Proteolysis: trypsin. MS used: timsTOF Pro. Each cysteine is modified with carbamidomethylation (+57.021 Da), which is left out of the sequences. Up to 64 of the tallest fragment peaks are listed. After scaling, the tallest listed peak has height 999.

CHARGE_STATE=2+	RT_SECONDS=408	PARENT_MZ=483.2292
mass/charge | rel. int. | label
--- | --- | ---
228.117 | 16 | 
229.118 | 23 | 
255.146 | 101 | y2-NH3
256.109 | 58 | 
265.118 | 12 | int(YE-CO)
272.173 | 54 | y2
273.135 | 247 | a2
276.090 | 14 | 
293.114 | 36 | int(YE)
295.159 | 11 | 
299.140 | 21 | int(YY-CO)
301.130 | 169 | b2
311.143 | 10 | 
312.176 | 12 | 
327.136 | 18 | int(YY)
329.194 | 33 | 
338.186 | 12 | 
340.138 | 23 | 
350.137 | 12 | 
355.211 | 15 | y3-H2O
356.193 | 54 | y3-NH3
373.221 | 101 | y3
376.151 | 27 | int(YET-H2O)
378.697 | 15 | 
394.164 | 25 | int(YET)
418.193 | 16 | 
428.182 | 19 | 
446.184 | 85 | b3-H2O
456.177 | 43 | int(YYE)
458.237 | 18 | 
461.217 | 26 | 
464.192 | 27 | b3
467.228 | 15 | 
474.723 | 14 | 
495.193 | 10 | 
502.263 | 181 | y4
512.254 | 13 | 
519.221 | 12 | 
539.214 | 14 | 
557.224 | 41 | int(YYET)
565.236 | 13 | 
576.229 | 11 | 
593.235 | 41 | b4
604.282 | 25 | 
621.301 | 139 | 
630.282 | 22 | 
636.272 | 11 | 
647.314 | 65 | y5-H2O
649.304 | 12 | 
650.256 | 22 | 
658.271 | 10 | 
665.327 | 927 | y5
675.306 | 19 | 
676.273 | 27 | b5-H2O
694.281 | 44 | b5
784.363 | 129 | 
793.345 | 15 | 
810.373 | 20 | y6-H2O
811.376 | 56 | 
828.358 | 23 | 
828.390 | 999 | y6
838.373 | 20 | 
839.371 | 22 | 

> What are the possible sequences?
1) HYYETPR, firm, 99%